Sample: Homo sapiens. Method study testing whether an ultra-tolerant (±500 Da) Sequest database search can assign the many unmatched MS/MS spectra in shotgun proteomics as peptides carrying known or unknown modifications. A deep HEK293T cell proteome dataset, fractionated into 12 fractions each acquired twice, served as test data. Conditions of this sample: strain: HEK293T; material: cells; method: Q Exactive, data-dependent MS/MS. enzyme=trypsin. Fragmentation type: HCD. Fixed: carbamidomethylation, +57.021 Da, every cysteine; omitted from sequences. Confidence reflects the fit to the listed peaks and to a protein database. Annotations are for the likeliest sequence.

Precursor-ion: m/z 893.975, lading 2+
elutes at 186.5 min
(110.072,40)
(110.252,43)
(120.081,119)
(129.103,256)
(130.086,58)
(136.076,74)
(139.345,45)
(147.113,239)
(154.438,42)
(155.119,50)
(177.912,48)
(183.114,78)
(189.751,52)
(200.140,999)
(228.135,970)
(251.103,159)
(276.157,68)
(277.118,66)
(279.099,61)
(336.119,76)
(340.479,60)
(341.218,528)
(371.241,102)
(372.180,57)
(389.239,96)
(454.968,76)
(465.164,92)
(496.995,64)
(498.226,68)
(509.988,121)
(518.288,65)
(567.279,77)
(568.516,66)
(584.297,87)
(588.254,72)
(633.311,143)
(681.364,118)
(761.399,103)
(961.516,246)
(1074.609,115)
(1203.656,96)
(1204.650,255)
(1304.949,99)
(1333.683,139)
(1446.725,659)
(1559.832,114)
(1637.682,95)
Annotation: y1-18 129.10, y1-17 130.09, y1 147.11, a2 200.14, b2 228.14, y2 276.16, b3 341.22, y3 389.24, y4 518.29, b5-17 567.28, b5 584.30, y5 633.31, y6 761.40, y8 961.52, y9 1074.61, y10 1203.66, y12 1446.73, y13 1559.83
Plausible peptides:
- NLINEELSLKDELEK: confident, 99%
Mods: none; Molecular formula: C77H131N19O29; Observed mass: 1785.935 Da